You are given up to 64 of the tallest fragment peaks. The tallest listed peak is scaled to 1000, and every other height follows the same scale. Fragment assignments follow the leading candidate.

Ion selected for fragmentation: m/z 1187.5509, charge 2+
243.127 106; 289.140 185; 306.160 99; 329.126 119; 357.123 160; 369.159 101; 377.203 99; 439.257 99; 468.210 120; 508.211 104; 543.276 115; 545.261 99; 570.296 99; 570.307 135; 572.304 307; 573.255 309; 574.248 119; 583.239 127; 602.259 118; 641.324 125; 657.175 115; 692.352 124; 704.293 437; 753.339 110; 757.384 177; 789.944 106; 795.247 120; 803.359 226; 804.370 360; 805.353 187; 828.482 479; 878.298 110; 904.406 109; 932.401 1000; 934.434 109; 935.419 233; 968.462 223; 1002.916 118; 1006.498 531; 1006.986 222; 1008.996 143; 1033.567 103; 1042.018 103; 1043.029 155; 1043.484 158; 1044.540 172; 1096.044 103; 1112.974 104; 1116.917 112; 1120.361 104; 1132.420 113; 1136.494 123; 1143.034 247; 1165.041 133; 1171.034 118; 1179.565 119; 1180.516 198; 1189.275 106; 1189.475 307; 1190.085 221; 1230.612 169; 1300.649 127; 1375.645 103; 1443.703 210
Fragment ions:
* 306.160 = y2
* 377.203 = y3
* 828.482 = y7
* 1044.540 = y9
* 1230.612 = y11
* 1006.498 = y18++
* 1042.018 = y19++
* 573.255 = b5
* 704.293 = b6
* 803.359 = b7
* 932.401 = b8
* 545.261 = a5
* 904.406 = a8
* 329.126 = internal-C[+57.0215]AP
* 570.296 = internal-PLMVE
Shortlist:
1) MC[+57.0215]APLMVEPDGETDPLQIAMR (near certain)
PTMs: carbamidomethylation on C2
Molecular formula: C99H164N26O33S4
Monoisotopic mass: 2373.0837 Da
Share of listed intensity explained: 36%
Bonds covered: 11 of 20
Precursor neutral mass: 2373.087 Da
Order not shown by the fragments: M1-C2, P4-L5, P9-D10, G11-E12, T13-D14, P15-I18, M20-R21

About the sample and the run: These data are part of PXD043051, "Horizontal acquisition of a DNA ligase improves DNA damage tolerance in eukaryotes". Sample species: Adineta vaga. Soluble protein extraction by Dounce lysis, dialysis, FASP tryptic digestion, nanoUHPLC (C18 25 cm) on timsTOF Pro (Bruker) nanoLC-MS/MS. Conditions of this sample: material: whole animal soluble protein extract. Digested with trypsin. The mass spectrometer was timsTOF Pro.